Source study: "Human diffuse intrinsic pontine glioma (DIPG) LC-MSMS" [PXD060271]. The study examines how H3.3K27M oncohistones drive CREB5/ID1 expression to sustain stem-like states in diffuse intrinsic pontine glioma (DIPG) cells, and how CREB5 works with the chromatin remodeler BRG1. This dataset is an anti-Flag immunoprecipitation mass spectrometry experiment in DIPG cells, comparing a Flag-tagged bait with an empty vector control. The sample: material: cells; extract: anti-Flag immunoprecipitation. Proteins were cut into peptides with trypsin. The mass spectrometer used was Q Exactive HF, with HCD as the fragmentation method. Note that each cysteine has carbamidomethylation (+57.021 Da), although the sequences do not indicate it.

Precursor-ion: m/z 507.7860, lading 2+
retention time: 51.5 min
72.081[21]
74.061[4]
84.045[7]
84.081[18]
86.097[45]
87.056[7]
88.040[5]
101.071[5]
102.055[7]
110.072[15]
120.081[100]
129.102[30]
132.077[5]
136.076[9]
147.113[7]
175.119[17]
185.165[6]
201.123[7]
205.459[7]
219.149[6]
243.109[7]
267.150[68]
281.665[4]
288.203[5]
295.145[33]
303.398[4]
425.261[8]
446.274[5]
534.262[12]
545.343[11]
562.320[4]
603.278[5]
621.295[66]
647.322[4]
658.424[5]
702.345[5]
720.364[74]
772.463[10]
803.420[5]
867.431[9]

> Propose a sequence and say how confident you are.
NQNIVLSAR [0.99]

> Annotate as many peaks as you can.
72.081,immonium V
84.045,immonium Q-NH3
86.097,immonium L/I
87.056,a1
101.071,immonium Q
175.119,y1
243.109,b2
446.274,y4
545.343,y5
658.424,y6
772.463,y7

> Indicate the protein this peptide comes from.
NBAS subunit of NRZ tethering complex (NBAS, A2RRP1), residues 722 to 730.